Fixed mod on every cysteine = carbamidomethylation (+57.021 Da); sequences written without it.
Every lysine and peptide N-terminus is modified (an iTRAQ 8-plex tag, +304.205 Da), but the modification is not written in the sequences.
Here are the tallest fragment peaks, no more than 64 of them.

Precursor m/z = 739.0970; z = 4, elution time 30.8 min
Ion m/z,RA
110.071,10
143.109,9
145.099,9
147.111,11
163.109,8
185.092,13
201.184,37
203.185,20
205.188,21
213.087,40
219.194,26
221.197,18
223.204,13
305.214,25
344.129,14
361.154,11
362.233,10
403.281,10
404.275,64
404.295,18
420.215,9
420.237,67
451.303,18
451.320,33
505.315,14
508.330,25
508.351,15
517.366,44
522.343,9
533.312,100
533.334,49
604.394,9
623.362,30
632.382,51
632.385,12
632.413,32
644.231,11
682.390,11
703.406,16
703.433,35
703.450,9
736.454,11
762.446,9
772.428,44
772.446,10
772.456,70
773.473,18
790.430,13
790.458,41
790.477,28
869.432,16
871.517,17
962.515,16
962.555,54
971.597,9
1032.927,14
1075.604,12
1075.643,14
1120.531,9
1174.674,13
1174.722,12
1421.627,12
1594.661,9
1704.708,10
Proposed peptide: DLVASVPDMQGDGEDNHMDGDK, probability 0.99
PTMs: only the fixed ones; Monoisotopic mass: 2952.3691 Da; Precursor error: -3.4 ppm; Matched intensity: 28%; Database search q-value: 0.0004; Stretches of unproven order: P7-D12, G13-D15, N16-H17, M18-D19, G20-D21
Matched peaks:
- b_1, 420.237
- b_2, 533.334
- b_5, 790.458
- b_4, 703.433
- y_1, 451.320
- y_3, 623.362
- cleaved tag, 305.214
- b_6-H2O, 871.517
- y_5, 869.432
- y_16++, 1032.927
- b_3, 632.385
- y_10, 1421.627
- int. PDMQGD, 644.231
- Imm-H, 110.071
- y_13-NH3, 1704.708
- b_5-H2O, 772.446
- y_7, 1120.531
- a_3, 604.394

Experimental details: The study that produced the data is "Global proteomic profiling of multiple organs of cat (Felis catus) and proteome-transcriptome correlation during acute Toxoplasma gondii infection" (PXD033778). The analysed material came from Felis catus. The protease here was trypsin. The mass spectrometer used for acquisition was TripleTOF 5600.